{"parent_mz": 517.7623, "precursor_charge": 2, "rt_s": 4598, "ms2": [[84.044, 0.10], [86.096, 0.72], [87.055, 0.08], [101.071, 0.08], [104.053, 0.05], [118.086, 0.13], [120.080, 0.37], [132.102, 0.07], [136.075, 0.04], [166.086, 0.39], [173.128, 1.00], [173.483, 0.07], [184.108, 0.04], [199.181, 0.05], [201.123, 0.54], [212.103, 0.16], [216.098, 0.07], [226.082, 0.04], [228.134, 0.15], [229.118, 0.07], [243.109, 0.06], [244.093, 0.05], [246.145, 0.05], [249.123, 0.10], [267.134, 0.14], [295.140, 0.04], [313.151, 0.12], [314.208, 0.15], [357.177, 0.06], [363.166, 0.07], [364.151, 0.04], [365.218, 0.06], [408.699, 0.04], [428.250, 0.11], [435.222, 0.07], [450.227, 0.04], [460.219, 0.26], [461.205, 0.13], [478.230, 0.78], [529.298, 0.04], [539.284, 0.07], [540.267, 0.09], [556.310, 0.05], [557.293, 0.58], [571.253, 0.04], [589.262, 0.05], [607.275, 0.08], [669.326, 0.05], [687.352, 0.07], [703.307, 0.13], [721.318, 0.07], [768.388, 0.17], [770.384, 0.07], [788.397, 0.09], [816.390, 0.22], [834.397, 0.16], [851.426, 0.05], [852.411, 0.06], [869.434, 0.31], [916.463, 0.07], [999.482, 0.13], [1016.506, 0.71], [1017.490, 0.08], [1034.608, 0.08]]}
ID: SLLNEPNTF
Confidence: 99%
PTMs: none; Matched intensity: 77%; Bond coverage: 6 of 8; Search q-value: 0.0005; Precursor neutral mass: 1033.510 Da; Order not shown by the fragments: S1-L2, P6-N7
Peak labels: 84.044 imm. E-H2O; 86.096 imm. L/I; 87.055 imm. N; 120.080 imm. F; 166.086 y1; 173.128 a2; 184.108 internal PN-CO; 201.123 b2; 212.103 internal PN; 216.098 internal NT; 226.082 internal NE-H2O; 228.134 internal LN; 244.093 internal NE; 249.123 y2-H2O; 267.134 y2; 295.140 internal PNT-H2O; 313.151 internal PNT; 314.208 b3; 357.177 internal LNE; 363.166 y3-H2O; 364.151 y3-NH3; 428.250 b4; 460.219 y4-H2O; 461.205 y4-NH3; 478.230 y4; 529.298 a5; 539.284 b5-H2O; 540.267 b5-NH3; 557.293 b5; 589.262 y5-H2O; 607.275 y5; 703.307 y6-H2O; 721.318 y6; 768.388 b7; 816.390 y7-H2O; 834.397 y7; 851.426 b8-H2O; 852.411 b8-NH3; 869.434 b8

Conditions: The analysed material came from Homo sapiens. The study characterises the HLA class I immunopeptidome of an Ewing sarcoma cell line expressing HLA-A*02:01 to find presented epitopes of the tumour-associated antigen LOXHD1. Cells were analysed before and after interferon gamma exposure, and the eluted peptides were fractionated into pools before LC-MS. Sample conditions: run type: fraction series; strain: SK-N-MC expressing HLA-A*02:01; material: cells; health: Ewing sarcoma; treatment: untreated; extract: HLA class I peptides (bb7.2 immunoprecipitation); fraction: 2. No digest: the peptides were measured without adding a protease. Instrument used: Orbitrap Fusion.